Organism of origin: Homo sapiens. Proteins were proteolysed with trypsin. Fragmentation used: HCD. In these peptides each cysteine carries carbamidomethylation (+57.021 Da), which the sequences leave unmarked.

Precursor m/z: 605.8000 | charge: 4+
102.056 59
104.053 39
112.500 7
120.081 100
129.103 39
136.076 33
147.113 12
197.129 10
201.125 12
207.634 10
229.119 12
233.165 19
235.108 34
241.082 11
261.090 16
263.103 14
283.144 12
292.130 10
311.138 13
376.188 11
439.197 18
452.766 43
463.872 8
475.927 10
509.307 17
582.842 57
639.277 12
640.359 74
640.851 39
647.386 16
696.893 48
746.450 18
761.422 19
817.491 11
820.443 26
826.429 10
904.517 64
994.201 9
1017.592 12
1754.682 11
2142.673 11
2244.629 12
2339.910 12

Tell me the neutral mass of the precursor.
Evaluating 4 × (m/z − 1.00728) gives 2419.171 Da.

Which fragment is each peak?
immonium F 120.081; y11 2+ 640.359; y8 904.517; immonium E 102.056; y10 2+ 582.842; y12 2+ 696.893; y8 2+ 452.766; y1-H2O 129.103; immonium M 104.053; int(DF-CO) 235.108; immonium Y 136.076; y13 2+ 761.422; y6 746.450; b3 439.197; y9 2+ 509.307; y5 647.386; int(EM) 261.090; int(DF) 263.103; b2 311.138; y1 147.113; y9 1017.592; int(IS) 201.125; a2 283.144; b5 639.277; int(LD) 229.119; y7 817.491; int(LDF) 376.188; int(YQ) 292.130

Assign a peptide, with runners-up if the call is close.
FYQAEMEELDFISAVEKSRK (99%)

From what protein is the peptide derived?
Serpin B6 (SERPINB6, P35237), residues 113 to 132.

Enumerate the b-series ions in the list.
b2, b3 and b5.

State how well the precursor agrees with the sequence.
Computed m/z 605.8005, giving -0.9 ppm error.

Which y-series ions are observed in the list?
y1, y5, y6, y7, y8, y9, y10, y11, y12 and y13.